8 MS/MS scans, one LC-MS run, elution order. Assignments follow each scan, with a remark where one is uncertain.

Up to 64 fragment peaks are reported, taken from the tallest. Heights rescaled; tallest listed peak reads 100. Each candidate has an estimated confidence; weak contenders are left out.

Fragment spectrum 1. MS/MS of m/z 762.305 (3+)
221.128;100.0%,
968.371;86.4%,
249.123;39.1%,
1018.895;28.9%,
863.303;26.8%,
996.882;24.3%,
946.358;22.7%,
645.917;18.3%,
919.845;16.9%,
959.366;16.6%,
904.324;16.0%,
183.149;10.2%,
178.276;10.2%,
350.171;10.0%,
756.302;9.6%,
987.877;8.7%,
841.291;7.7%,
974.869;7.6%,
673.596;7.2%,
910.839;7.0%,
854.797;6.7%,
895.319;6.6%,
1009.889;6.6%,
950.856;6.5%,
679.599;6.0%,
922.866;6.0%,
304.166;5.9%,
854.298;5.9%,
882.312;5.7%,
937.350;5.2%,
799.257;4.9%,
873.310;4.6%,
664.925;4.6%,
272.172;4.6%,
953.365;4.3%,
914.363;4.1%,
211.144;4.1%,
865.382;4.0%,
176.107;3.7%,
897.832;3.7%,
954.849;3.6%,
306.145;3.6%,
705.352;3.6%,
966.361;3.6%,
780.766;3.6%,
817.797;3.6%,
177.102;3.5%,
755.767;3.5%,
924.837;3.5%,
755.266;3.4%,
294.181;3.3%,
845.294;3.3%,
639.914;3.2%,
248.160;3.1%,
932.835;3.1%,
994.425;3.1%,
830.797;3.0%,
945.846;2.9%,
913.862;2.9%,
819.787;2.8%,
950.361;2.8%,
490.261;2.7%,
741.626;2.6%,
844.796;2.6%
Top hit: TFTPLSEC[Carbamidomethyl]TSEEC[Carbamidomethyl]SQNQTK plus a calcium ion in place of two protons (+37.947 Da), site not determined (90%)
Protein's organism: Saccharomyces cerevisiae | Precursor neutral mass: 2283.893 Da
Matched peaks: y2 = 248.160, y4 = 490.261, y6 = 705.352, y7 = 865.382, y8 = 994.425, y12^2 = 755.266, y13^2 = 819.787, y14^2 = 863.303, y15^2 = 919.845, y16^2 = 968.371, y16^3 = 645.917, y17^2 = 1018.895, y17^3 = 679.599, b2 = 249.123, b3 = 350.171, y14-H2O^2 = 854.298, y14-NH3^2 = 854.797, y15-H2O^2 = 910.839, y16-H2O^2 = 959.366, y17-H2O^2 = 1009.889, a2 = 221.128, parent-H2O^3 = 756.302, internal PL-CO = 183.149, internal PL = 211.144, y12^2 M+1 = 755.767

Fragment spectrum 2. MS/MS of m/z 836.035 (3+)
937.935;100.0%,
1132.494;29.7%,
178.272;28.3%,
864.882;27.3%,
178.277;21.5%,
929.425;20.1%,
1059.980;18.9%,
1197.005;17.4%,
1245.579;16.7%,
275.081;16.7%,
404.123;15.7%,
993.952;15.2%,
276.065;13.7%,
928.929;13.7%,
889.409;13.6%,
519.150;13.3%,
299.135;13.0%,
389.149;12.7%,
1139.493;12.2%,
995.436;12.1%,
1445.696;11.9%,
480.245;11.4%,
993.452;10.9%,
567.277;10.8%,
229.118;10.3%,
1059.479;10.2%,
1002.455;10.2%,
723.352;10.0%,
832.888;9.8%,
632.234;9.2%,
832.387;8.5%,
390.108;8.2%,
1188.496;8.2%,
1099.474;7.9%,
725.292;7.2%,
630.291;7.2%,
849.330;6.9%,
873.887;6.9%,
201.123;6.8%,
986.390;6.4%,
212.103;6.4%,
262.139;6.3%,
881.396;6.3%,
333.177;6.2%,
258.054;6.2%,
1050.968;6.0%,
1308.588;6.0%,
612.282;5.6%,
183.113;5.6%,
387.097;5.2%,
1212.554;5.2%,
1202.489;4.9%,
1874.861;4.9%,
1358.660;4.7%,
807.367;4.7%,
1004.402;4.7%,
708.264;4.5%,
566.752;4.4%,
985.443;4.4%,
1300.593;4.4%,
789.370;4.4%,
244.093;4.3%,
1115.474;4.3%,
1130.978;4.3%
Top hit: IDC[Carbamidomethyl]NEPNSM[Oxidation]SLIHNRC[Carbamidomethyl]S[Dehydrated]FADK (40%) or IDC[Carbamidomethyl]NEPNS[Dehydrated]M[Oxidation]SLIHNRC[Carbamidomethyl]SFADK (10%) or IDC[Carbamidomethyl]NEPNSM[Oxidation]S[Dehydrated]LIHNRC[Carbamidomethyl]SFADK (10%) or IDC[Carbamidomethyl]NEPNS[Dehydrated]MSLIH[Oxidation]NRC[Carbamidomethyl]SFADK (10%)
These differ only in where the modification sits.
Precursor neutral mass: 2505.083 Da
Matched peaks, taking the likeliest candidate: y2 = 262.139, y3 = 333.177, y4 = 480.245, y14^2 = 832.387, y15^2 = 889.409, y16 = 1874.861, y16^2 = 937.935, y17^2 = 1002.455, y18^2 = 1059.479, y19^2 = 1139.493, y20^2 = 1197.005, b2 = 229.118, b3 = 389.149, b5 = 632.234, y9-NH3 = 1099.474, y10-NH3 = 1212.554, y16-H2O^2 = 928.929, y16-NH3^2 = 929.425, y17-H2O^2 = 993.452, y17-NH3^2 = 993.952, y18-NH3^2 = 1050.968, y19-NH3^2 = 1130.978, y20-NH3^2 = 1188.496, a2 = 201.123, internal PN = 212.103, internal NE = 244.093, internal C[Carbamidomethyl]N = 275.081, internal DC[Carbamidomethyl] = 276.065, internal PNS = 299.135, internal DC[Carbamidomethyl]N = 390.108, internal C[Carbamidomethyl]NE = 404.123, internal DC[Carbamidomethyl]NE = 519.150, y14^2 M+1 = 832.888, y18^2 M+1 = 1059.980

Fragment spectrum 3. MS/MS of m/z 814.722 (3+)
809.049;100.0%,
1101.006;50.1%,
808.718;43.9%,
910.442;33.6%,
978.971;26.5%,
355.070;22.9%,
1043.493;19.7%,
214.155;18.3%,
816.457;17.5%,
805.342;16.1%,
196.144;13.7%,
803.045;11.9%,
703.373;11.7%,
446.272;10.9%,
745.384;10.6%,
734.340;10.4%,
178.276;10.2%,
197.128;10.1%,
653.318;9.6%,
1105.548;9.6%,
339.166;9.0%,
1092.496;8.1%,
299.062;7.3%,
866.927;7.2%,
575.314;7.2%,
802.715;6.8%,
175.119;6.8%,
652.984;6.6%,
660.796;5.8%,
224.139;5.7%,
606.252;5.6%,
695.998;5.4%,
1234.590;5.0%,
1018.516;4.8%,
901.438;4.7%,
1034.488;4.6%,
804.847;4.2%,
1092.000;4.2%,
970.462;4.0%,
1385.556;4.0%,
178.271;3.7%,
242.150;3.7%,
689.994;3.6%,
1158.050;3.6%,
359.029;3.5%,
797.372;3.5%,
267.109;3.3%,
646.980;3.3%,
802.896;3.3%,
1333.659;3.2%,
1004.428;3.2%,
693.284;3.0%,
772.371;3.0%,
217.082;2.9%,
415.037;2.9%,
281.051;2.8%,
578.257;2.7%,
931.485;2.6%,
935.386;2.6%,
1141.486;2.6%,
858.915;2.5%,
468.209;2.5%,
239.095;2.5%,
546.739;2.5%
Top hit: QIN[Deamidated]EHSQDRVESSDIQEALSR (99%)
Formula: C98H160N32O41 | Calculated monoisotopic mass: 2441.1419 Da | Intensity explained: 77% | Bond coverage: 17 of 20 | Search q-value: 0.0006 | Protein's organism: Saccharomyces cerevisiae | Precursor neutral mass: 2441.144 Da
Matched peaks: y1 = 175.119, y4 = 446.272, y5 = 575.314, y6 = 703.373, y7 = 816.457, y8 = 931.485, y9 = 1018.516, y10 = 1105.548, y11 = 1234.590, y12 = 1333.659, y13^2 = 745.384, y14^2 = 802.896, y15^2 = 866.927, y16^2 = 910.442, y17^2 = 978.971, y18^2 = 1043.493, y18^3 = 695.998, y19^2 = 1101.006, y19^3 = 734.340, b2 = 242.150, y16-H2O^2 = 901.438, y17-NH3^2 = 970.462, y18-H2O^2 = 1034.488, y19-H2O^2 = 1092.000, y19-NH3^2 = 1092.496, b2-H2O = 224.139, b3-H2O = 339.166, b4-H2O = 468.209, b5-NH3 = 606.252, b6-NH3 = 693.284, b8-H2O = 935.386, b9-NH3^2 = 546.739, b11-NH3^2 = 660.796, b14-H2O^2 = 804.847, b14-NH3^2 = 805.342, a2 = 214.155, parent-H2O^3 = 808.718, parent-NH3^3 = 809.049, internal ES = 217.082, internal EH = 267.109

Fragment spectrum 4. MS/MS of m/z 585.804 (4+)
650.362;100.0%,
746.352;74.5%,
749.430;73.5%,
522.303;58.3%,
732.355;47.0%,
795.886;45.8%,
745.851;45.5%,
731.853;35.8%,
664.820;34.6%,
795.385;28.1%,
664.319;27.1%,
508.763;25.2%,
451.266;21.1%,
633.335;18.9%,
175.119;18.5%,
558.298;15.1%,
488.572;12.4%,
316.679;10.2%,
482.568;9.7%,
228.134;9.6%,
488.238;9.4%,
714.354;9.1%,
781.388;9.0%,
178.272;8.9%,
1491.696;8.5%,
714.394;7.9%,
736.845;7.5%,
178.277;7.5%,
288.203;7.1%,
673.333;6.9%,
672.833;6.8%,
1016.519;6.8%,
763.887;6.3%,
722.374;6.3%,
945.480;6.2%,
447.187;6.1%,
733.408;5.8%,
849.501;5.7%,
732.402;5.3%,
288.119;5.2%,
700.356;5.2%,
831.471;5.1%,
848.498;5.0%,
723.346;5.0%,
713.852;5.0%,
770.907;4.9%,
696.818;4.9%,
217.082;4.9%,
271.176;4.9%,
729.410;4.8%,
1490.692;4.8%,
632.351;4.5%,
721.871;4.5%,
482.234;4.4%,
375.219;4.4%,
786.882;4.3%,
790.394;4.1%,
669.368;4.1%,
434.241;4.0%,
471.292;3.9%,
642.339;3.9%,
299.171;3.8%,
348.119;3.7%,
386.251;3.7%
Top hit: TKRPVMSEAVN[Deamidated]DYVVQAYIR (25%) or TKR[Deamidated]PVMSEAVNDYVVQAYIR (10%)
These differ only in where the modification sits.
Precursor neutral mass: 2339.187 Da
Matched peaks, taking the likeliest candidate: y1 = 175.119, y2 = 288.203, y3 = 451.266, y4 = 522.303, y5 = 650.362, y6 = 749.430, y6^2 = 375.219, y7 = 848.498, b3 = 386.251, b17^2 = 945.480, y2-NH3 = 271.176, y3-NH3 = 434.241, y5-NH3 = 633.335, y6-NH3 = 732.402, y7-NH3 = 831.471, internal SEA = 288.119, internal VQA = 299.171, internal VMSE = 447.187

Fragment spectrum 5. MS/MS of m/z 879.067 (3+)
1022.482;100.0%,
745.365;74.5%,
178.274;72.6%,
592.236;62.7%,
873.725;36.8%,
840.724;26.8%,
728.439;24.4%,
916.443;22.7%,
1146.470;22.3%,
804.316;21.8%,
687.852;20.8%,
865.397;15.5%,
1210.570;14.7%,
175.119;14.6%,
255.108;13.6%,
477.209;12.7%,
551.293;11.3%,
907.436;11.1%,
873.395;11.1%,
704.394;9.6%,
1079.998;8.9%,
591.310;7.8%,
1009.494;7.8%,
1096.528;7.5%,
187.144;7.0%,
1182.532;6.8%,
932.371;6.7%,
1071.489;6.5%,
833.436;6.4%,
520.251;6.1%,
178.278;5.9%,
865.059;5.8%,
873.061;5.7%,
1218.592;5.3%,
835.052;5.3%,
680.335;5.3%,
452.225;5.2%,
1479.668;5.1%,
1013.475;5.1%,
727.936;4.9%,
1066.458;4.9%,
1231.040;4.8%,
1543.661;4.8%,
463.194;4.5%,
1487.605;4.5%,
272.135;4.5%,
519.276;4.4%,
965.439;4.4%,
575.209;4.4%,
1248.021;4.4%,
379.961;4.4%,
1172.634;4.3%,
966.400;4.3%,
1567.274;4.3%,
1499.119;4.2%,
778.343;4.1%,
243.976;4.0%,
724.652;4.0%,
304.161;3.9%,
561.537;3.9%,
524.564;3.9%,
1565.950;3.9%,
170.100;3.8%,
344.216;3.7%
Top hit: unidentified
Precursor neutral mass: 2634.179 Da

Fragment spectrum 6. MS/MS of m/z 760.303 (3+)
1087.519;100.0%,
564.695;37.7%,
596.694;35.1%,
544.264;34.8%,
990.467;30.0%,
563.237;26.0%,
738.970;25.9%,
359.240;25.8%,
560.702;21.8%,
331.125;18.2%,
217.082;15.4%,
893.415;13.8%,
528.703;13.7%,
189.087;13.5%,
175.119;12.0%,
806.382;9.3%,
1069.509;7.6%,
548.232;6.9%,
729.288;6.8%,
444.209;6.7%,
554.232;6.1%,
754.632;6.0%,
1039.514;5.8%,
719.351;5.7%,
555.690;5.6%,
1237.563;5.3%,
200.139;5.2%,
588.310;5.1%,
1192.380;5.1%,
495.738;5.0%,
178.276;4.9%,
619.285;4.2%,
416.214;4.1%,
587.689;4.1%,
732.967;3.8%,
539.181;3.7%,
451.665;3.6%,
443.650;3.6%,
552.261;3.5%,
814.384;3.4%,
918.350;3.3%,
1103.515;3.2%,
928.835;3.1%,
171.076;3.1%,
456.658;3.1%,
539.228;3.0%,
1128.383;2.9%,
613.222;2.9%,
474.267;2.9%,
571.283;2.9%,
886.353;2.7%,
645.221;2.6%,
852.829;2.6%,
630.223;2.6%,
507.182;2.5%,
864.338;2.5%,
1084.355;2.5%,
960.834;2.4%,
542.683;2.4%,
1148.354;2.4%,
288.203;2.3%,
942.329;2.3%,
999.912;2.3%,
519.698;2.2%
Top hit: SENLMDTTM[Oxidation]DPPSSMNDALR plus a calcium ion in place of two protons (+37.947 Da), site not determined (75%) or SENLM[Oxidation]DTTMDPPSSMNDALR with a calcium ion in place of two protons (+37.947 Da); the site is not settled (15%)
These differ only in where the modification sits.
Protein's organism: Saccharomyces cerevisiae | Precursor neutral mass: 2277.887 Da
Matched peaks, taking the likeliest candidate: y1 = 175.119, y2 = 288.203, y3 = 359.240, y4 = 474.267, y5 = 588.310, y6 = 719.351, y7 = 806.382, y8 = 893.415, y9 = 990.467, y9^2 = 495.738, y10 = 1087.519, y10^2 = 544.264, y15^2 = 852.829, y16^2 = 918.350, b2 = 217.082, b3 = 331.125, b4 = 444.209, b10 = 1192.380, y5-NH3 = 571.283, y10-H2O = 1069.509, y16-CH4SO^2 = 886.353, b10-CH4SO = 1128.383, a2 = 189.087, a4 = 416.214, parent-CH4SO^3 = 738.970, parent-NH3^3 = 754.632

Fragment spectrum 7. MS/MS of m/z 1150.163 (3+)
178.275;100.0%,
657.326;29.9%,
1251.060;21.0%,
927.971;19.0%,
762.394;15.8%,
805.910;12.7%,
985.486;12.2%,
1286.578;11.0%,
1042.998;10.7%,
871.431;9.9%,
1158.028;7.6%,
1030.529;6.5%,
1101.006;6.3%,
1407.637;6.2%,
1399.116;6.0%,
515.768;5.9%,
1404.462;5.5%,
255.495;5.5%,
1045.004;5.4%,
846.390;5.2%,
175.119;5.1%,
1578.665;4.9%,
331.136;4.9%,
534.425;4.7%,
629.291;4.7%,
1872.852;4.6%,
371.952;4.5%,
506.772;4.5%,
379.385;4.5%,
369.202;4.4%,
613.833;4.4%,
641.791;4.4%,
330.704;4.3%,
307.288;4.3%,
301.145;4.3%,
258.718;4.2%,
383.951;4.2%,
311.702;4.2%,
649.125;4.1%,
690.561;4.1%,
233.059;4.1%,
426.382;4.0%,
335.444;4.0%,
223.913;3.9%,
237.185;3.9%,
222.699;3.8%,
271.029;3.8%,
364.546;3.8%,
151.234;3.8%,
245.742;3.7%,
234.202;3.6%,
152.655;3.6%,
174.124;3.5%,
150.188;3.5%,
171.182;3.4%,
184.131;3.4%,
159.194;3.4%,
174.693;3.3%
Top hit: FQDDEQNAGEDDN[Deamidated]DIMSPLPADEEAELQRR (90%)
Formula: C140H214N40O60S | Calculated monoisotopic mass: 3447.4645 Da | Intensity explained: 40% | Bond coverage: 13 of 29 | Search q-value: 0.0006 | Protein's organism: Saccharomyces cerevisiae | Precursor neutral mass: 3447.467 Da
Matched peaks: y1 = 175.119, y8 = 1030.529, y8^2 = 515.768, y11^2 = 657.326, y13^2 = 762.394, y14^2 = 805.910, y15^2 = 871.431, y16^2 = 927.971, y17^2 = 985.486, y18^2 = 1042.998, y20^2 = 1158.028, y22^2 = 1251.060, y23^2 = 1286.578, y25^2 = 1407.637, y25-NH3^2 = 1399.116, y28-NH3^2 = 1578.665

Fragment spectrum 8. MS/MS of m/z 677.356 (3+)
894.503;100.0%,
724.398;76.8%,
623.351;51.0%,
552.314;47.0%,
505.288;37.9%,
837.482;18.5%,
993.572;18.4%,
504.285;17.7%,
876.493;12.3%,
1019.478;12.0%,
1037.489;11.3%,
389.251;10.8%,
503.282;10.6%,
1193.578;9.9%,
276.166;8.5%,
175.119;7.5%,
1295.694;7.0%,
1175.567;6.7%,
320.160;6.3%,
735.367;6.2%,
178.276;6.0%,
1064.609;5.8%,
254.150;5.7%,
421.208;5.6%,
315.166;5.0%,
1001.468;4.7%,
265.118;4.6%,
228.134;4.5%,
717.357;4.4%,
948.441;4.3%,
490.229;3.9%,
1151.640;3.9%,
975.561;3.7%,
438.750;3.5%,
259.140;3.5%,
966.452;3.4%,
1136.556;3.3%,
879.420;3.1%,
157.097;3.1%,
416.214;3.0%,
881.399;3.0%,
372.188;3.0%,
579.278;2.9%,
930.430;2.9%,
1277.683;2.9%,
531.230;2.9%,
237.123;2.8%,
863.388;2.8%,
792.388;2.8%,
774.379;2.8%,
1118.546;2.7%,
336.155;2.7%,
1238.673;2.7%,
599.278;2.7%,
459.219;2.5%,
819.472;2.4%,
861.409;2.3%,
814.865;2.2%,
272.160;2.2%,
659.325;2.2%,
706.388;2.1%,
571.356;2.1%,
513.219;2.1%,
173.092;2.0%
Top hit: GVYTSGK[Acetyl]GSSAVGLTAYITR (90%)
Formula: C89H144N24O30 | Calculated monoisotopic mass: 2029.0480 Da | Intensity explained: 83% | Bond coverage: 16 of 19 | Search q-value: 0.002 | Protein's organism: Saccharomyces cerevisiae | Precursor neutral mass: 2029.046 Da
Matched peaks: y1 = 175.119, y2 = 276.166, y3 = 389.251, y4 = 552.314, y5 = 623.351, y6 = 724.398, y7 = 837.482, y8 = 894.503, y9 = 993.572, y10 = 1064.609, y11 = 1151.640, y12 = 1238.673, y13 = 1295.694, b2 = 157.097, b3 = 320.160, b4 = 421.208, b7 = 735.367, b8 = 792.388, b9 = 879.420, b10 = 966.452, b11 = 1037.489, b12 = 1136.556, b13 = 1193.578, y2-NH3 = 259.140, y6-H2O = 706.388, y7-H2O = 819.472, y8-H2O = 876.493, y8-H2O^2 = 438.750, y9-H2O = 975.561, y13-H2O = 1277.683, b5-H2O = 490.229, b7-H2O = 717.357, b8-H2O = 774.379, b9-H2O = 861.409, b10-H2O = 948.441, b11-H2O = 1019.478, b12-H2O = 1118.546, b13-H2O = 1175.567, internal TA = 173.092, internal GK[Acetyl] = 228.134, internal YT-CO = 237.123, internal GLT-H2O = 254.150, internal YT = 265.118, internal GLT = 272.160, internal SGK[Acetyl] = 315.166, internal TAY = 336.155, internal SGK[Acetyl]G = 372.188, internal TSGK[Acetyl] = 416.214

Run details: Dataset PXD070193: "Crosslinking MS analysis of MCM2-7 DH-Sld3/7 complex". Sample origin: Saccharomyces cerevisiae. Crosslinking mass spectrometry was used to check the 3D organisation of the phosphorylated MCM2-7 double hexamer bound to Sld3-Sld7, especially the flexible Sld3/7 regions, in support of cryo-EM models. A single BS3-crosslinked preparation was digested and fractionated by size exclusion chromatography, and each fraction was analysed by LC-MS/MS, with some fractions injected twice. Sample details: run type: fraction series; material: purified MCM2-7 double hexamer-Sld3/Sld7 protein complex; treatment: BS3 crosslinking; dose: 5 mM BS3; extract: tryptic peptides, size exclusion enriched crosslinked peptides; fraction: SEC fraction 9. The protease used was trypsin. Instrument of acquisition: Orbitrap Fusion Lumos.